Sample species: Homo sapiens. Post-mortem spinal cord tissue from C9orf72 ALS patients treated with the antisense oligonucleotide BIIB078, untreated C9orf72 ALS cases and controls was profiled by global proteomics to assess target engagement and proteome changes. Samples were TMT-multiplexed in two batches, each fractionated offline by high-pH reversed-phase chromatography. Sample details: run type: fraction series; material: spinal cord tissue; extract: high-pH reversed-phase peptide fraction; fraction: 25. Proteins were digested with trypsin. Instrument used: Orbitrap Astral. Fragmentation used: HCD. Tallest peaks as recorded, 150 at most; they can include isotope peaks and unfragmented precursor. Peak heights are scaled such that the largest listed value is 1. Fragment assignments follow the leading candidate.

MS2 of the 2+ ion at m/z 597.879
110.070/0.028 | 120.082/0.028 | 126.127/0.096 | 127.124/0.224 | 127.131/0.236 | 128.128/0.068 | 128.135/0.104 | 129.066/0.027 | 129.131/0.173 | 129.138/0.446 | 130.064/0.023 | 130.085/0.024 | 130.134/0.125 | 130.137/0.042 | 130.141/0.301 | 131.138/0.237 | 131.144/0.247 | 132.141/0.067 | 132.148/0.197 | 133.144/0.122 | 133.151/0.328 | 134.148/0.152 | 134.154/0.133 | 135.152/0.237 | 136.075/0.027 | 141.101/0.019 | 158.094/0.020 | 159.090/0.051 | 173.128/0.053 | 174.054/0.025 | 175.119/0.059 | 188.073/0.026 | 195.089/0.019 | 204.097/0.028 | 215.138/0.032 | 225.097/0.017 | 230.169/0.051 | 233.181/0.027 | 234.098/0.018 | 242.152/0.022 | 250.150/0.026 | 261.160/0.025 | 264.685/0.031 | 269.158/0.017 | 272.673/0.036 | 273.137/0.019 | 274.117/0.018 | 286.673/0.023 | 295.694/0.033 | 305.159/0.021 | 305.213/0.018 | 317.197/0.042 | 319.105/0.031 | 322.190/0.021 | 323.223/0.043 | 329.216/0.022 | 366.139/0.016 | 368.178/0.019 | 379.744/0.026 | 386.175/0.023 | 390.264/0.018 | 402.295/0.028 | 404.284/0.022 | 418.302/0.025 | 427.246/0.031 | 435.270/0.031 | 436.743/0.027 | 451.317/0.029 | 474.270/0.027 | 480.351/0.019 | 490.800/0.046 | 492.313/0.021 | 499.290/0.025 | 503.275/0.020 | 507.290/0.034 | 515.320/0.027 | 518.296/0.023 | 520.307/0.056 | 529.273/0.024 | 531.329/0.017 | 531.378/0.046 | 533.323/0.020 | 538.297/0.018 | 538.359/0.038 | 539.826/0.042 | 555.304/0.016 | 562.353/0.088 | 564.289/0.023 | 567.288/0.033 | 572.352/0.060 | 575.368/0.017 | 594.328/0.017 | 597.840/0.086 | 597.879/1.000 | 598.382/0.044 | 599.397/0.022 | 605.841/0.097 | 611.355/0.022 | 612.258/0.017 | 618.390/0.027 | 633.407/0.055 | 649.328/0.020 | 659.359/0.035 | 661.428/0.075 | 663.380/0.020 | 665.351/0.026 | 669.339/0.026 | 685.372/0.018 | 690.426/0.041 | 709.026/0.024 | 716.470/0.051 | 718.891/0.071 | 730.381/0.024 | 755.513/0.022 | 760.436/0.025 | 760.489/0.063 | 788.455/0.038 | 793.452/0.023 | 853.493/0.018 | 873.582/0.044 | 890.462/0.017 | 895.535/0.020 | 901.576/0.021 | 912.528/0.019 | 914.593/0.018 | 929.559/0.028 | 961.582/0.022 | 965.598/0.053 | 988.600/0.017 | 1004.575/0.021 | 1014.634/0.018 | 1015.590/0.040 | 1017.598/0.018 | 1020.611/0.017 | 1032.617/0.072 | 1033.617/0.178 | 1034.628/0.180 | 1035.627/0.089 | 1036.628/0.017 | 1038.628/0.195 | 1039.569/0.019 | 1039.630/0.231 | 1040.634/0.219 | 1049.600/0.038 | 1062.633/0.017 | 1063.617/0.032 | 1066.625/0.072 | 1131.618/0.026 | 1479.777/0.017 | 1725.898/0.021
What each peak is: y1 +R 175.119; y2 +F 322.190; y3 +L 435.270; y5 +VV 633.407; y6 +G 690.426; b1 +[+304.2071]-V 404.284; b3 +TG 562.353; b4 +V 661.428; b5 +V 760.489; b6 +L 873.582; y1-17 158.094; y2-17 305.159; p^2+ 597.879; immonium F 120.082; intact tag 305.213; tag reporter 126.127; tag reporter 127.124; tag reporter 127.131; tag reporter 128.128; tag reporter 128.135; tag reporter 129.131; tag reporter 129.138; tag reporter 130.134; tag reporter 130.137; tag reporter 130.141; tag reporter 131.138; tag reporter 131.144; tag reporter 132.141; tag reporter 132.148; tag reporter 133.144; tag reporter 133.151; tag reporter 134.148; tag reporter 134.154; tag reporter 135.152; p^2+ M+1 598.382
Ranking:
* [+304.2071]-VTGVVLFR	fairly high
PTMs: a TMTpro tag on the N-terminus
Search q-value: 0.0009
From protein: Extracellular superoxide dismutase [Cu-Zn] (SOD3, P08294)
Position in protein: 78-85
Taxon: Homo sapiens
Observed mass: 1193.743 Da